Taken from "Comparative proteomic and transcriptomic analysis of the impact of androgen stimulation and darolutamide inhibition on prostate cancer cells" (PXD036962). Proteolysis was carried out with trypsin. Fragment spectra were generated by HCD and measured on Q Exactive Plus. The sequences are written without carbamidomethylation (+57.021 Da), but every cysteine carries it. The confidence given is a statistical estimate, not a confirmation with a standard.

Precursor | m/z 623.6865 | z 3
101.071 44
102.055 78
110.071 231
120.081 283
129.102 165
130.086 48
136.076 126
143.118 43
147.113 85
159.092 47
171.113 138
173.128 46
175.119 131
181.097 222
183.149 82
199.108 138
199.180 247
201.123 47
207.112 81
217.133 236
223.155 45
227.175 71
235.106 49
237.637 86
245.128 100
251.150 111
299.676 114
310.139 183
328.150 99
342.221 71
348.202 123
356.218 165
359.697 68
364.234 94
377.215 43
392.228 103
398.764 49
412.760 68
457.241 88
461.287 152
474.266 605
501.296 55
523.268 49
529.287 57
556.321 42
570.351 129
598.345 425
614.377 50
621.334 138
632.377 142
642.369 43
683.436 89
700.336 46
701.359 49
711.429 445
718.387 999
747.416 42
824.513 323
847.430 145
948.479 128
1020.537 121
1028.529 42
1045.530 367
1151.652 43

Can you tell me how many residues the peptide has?
It has 16 residues.

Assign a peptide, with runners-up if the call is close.
PLHLHIIPTEPFPTTR, very high, 99%

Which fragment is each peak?
102.055 = imm. E, 110.071 = imm. H, 120.081 = imm. F, 171.113 = int. PT-CO, 175.119 = y1, 181.097 = int. PT-H2O, 183.149 = a2, 199.108 = int. PT, 199.180 = int. II-CO, 217.133 = int. PF-CO, 223.155 = int. LH-CO, 227.175 = int. II, 237.637 = y4 2+, 245.128 = int. PF, 251.150 = int. LH, 299.676 = b5 2+, 310.139 = int. PTE-H2O, 328.150 = int. PTE, 348.202 = b3, 356.218 = b6 2+, 359.697 = y6 2+, 364.234 = int. LHL, 377.215 = y3, 412.760 = b7 2+, 457.241 = y4-NH3, 461.287 = b4, 474.266 = y4, 501.296 = int. LHLH, 523.268 = y9 2+, 570.351 = a5, 598.345 = b5, 621.334 = y5, 683.436 = a6, 701.359 = y6-NH3, 711.429 = b6, 718.387 = y6, 824.513 = b7, 847.430 = y7, 948.479 = y8, 1045.530 = y9, 1151.652 = b10

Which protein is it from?
RNA helicase aquarius (AQR, O60306), residues 1327 to 1342.

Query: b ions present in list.
b3, b4, b5, b6, b7 and b10.